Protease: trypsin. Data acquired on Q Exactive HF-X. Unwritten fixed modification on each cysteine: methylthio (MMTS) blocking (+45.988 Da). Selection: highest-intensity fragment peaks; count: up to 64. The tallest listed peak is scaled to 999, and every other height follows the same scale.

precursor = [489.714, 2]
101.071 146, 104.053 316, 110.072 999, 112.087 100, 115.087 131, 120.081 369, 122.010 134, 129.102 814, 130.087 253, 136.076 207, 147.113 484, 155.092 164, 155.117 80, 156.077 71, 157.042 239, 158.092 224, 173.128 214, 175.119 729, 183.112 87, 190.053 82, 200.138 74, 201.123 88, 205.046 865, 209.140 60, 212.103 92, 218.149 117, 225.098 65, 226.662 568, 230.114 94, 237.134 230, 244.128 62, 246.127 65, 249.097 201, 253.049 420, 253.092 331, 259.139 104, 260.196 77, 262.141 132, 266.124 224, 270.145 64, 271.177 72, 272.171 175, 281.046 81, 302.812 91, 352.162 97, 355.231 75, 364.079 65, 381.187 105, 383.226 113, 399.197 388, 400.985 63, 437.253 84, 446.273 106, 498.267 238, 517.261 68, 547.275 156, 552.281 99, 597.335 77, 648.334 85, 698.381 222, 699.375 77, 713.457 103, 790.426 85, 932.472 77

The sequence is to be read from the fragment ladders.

In neutral form, the 2+ precursor at m/z 489.714 has a mass of 977.413 Da.

The y-ion series, read from the C-terminus, with a start of 19.018 (water plus a proton):
y1 147.113: +128.095 = K
y2 262.141: +115.028 = D
y3 399.197: +137.056 = H
y4 498.267: +99.070 = V
y5 597.335: +99.068 = V
y6 698.381: +101.046 = T
Remaining mass between the last y ion and MH+: 280.04 = tentatively C(+45.99) + M, order unknown

From these steps alone: [280.04 Da]TVVHDK.

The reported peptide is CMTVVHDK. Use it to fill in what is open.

C(+45.99)M weighs 280.037, for the gap of 280.04.
Peptide mass: 977.413 Da (calculated).

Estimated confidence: very high
Peak labels:
mz,ion
147.113,y1
262.141,y2
399.197,y3
498.267,y4
597.335,y5
698.381,y6
281.046,b2
129.102,y1-H2O
130.087,y1-NH3
244.128,y2-H2O
381.187,y3-H2O
364.079,b3-H2O
122.010,a1
253.049,a2
352.162,internal VHD
437.253,internal TVVH
104.053,Imm-M
110.072,Imm-H